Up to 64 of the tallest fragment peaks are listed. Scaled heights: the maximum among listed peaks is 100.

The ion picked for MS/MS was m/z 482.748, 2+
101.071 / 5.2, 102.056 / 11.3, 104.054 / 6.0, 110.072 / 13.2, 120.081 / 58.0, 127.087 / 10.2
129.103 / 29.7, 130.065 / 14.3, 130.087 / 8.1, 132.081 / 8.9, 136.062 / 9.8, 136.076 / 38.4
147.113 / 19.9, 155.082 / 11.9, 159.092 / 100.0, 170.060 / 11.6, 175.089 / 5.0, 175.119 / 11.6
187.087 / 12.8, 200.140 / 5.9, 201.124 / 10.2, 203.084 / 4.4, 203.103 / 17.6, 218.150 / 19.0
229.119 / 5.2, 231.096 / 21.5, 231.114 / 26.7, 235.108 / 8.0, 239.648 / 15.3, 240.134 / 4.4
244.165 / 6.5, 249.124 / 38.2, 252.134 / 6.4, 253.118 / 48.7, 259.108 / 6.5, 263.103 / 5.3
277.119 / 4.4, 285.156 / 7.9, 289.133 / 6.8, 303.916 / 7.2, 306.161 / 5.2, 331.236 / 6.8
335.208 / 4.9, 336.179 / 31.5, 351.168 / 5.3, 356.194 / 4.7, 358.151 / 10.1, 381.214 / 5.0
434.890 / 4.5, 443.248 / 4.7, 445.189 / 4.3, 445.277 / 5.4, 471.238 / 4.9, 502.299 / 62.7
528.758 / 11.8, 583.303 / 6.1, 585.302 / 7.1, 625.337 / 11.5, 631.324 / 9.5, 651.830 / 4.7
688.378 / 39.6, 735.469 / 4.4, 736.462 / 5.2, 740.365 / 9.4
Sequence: EFWGNIAK
Estimated confidence: 0.99
PTMs: none | Intensity explained: 53% | Bonds covered: 6 of 7
Peaks accounted for: 147.11 is y1, 218.15 is y2, 331.24 is y3, 445.28 is y4, 502.30 is y5, 688.38 is y6, 277.12 is b2, 129.10 is y1-H2O, 130.09 is y1-NH3, 200.14 is y2-H2O, 201.12 is y2-NH3, 336.18 is y6-NH3^2, 259.11 is b2-H2O, 445.19 is b3-H2O, 102.06 is a1, 249.12 is a2, 285.16 is internal GNI, 356.19 is internal GNIA, 358.15 is internal WGN, 471.24 is internal WGNI, 120.08 is Imm-F, 159.09 is Imm-W

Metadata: Sample species: Mus musculus. Sample conditions: genotype: wild type; health: healthy. Proteins were cut into peptides with trypsin. Precursors were fragmented using HCD; instrument: Q Exactive HF-X.